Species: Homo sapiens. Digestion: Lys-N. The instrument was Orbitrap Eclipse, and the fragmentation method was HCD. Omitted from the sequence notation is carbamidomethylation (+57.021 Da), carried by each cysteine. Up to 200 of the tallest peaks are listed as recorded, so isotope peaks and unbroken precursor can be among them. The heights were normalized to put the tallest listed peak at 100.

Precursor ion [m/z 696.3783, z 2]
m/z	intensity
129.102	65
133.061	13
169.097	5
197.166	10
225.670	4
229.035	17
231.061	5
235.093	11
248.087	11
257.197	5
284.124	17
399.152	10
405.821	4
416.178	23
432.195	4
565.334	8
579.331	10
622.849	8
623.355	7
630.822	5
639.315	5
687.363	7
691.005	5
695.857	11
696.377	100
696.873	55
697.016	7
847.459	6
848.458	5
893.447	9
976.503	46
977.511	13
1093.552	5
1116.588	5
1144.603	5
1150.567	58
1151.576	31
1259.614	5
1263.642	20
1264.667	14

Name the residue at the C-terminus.
Glutamate [E].

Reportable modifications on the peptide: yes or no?
No, there is none to report.

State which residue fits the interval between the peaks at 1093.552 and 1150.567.
The spacing comes out at 57.015. That corresponds to glycine (G), residue mass 57.021.

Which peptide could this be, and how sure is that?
{"KIGSISRQSSLSE": 0.99}

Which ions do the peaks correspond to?
235.093 is y_2; 579.331 is b_11++; 622.849 is b_12++; 623.355 is b_12++ isotope; 687.363 is prec-H2O++; 696.377 is prec++; 696.873 is prec++ isotope; 893.447 is y_8; 1093.552 is y_10; 1150.567 is y_11; 1151.576 is y_11 isotope; 1263.642 is y_12
Likely interfering peptide: KKGTVEGFEPADN [z=2] - 133.061 is y_1; 248.087 is y_2; 257.197 is b_2; 416.178 is y_4; 847.459 is b_8; 976.503 is b_9; 1144.603 is b_11